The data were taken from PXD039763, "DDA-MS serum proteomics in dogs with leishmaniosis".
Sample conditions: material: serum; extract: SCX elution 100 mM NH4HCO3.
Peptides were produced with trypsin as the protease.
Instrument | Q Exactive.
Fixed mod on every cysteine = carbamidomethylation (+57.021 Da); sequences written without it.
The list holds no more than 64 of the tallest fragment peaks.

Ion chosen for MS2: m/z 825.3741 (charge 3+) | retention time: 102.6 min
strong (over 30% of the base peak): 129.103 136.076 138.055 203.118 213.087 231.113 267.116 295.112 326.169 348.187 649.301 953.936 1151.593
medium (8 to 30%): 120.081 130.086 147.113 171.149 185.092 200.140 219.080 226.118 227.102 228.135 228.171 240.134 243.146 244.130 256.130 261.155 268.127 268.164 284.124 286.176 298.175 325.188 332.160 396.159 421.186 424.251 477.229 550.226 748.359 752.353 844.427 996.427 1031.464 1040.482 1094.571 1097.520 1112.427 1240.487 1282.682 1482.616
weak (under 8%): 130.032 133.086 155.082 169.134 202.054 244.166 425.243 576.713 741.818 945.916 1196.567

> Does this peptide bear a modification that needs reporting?
Reportable modification: yes; oxidation on M1.

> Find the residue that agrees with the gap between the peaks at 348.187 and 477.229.
The gap is 129.042, which matches glutamate (E), residue mass 129.043.

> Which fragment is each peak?
y1 +K (147.113), y2 +N (261.155), y3 +S (348.187), y4 +E (477.229), y6 +FQ (752.353), y8 +ED (996.427), y10 +ED (1240.487), y12 +NK (1482.616), y12(2+) (741.818), y16(2+) (953.936), b2 +M[Oxidation]F (295.112), b3 +T (396.159), y1-18 (129.103), y1-17 (130.086), y2-18 (243.146), y2-17 (244.130), y18-17(2+) (1031.464), b2-64 (231.113), b3-64 (332.160), b5-18 (550.226), a2 (267.116), internal-APD (284.124), internal-PDL (326.169), immonium F (120.081)

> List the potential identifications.
M[Oxidation]FTTAPDLVNKEDEDFQESNK
Est. probability: 99%
Lower-ranked matches: nothing close

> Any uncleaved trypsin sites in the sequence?
1 missed: after K11.

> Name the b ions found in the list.
b2 and b3.

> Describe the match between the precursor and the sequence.
The mass error is +2.0 ppm, as the calculated m/z is 825.3724.

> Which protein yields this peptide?
Ceruloplasmin (CP, A0A8C0S5L9), residues 599 to 619; it is shared, with other genes numbering 1.